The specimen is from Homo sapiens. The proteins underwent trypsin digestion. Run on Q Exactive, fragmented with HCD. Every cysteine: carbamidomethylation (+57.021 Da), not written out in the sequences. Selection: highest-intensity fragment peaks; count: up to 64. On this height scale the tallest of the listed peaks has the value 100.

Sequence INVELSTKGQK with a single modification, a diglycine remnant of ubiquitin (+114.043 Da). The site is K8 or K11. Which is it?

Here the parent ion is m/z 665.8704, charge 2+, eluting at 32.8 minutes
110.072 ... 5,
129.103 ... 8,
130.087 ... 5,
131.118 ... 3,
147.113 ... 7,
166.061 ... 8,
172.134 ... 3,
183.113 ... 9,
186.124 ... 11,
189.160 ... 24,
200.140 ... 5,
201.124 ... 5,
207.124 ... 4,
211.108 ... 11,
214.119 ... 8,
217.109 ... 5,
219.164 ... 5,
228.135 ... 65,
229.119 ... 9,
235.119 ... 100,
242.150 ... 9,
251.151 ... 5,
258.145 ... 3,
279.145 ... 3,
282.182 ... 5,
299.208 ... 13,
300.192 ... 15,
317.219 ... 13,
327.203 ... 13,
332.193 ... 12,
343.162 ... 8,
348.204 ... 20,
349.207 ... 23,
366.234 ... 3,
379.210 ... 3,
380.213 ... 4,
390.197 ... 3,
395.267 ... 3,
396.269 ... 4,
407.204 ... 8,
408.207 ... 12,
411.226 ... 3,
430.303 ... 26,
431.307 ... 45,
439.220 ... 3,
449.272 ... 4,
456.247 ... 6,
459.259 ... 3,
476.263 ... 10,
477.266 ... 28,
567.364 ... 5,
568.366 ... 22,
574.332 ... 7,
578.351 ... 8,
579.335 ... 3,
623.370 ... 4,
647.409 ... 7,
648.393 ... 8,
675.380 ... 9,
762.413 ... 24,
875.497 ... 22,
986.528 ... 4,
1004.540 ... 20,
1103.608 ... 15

The ion evidence from y1+ at 147.113 and y3+ at 332.193 matches a modified K8 and not a modification on K11. Site assignment: K8 (INVELSTK(gg)GQK).

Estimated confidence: 99%
Explained peaks: 147.113 is y1+ | 332.193 is y3+ | 574.332 is y4+ | 675.380 is y5+ | 762.413 is y6+ | 875.497 is y7+ | 1004.540 is y8+ | 1103.608 is y9+ | 228.135 is b2+ | 327.203 is b3+ | 456.247 is b4+ | 129.103 is y1-H2O+ | 130.087 is y1-NH3+ | 258.145 is y2-NH3+ | 986.528 is y8-H2O+ | 211.108 is b2-NH3+ | 439.220 is b4-NH3+ | 200.140 is a2+ | 299.208 is a3+ | 343.162 is internal NVE